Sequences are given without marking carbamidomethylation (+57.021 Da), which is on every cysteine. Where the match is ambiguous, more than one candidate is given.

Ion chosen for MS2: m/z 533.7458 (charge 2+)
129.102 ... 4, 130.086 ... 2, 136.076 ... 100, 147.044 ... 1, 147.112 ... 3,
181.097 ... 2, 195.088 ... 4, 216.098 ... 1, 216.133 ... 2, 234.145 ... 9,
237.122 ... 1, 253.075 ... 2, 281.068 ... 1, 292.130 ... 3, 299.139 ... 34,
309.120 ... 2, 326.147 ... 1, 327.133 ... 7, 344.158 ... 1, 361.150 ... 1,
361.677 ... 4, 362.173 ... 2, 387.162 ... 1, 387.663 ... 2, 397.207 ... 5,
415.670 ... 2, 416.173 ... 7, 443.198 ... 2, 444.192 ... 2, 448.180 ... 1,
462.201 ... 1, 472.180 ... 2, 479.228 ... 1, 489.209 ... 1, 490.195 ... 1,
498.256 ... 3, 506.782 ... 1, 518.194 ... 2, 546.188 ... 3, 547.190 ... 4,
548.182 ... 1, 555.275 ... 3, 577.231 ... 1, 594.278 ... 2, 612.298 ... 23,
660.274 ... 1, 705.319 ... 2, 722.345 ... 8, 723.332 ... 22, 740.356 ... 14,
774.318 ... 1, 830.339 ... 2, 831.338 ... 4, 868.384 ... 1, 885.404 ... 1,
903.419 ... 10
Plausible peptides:
  YYQGGTYSK: 0.99
Modified residues: none; Molecular formula: C49H67N11O16; Error: +0.3 ppm; Share of listed intensity explained: 80%; Taxon: Homo sapiens; Measured neutral mass: 1065.477 Da; Termini: one end was not made by the enzyme; Order taken from the database: none
Fragment annotation: y1-H2O = 129.102, y1-NH3 = 130.086, immonium Y = 136.076, y1 = 147.112, internal-GGT = 216.098, y2-H2O = 216.133, y2 = 234.145, internal-YQ = 292.130, a2 = 299.139, b2-H2O = 309.120, b2 = 327.133, internal-QGGT = 344.158, y7-H2O++ = 361.677, y3 = 397.207, y4 = 498.256, y5 = 555.275, y6 = 612.298, y7-H2O = 722.345, y7-NH3 = 723.332, y7 = 740.356, y8-H2O = 885.404, y8 = 903.419

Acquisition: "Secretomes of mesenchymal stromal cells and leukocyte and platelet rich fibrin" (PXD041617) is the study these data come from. Organism of origin: Homo sapiens. Sample conditions: material: L-PRF conditioned medium; extract: conditioned medium, 3 kDa ultrafiltration. Digestion enzyme: trypsin. The peptide ions were fragmented by HCD; the mass spectrometer was LTQ Orbitrap Elite.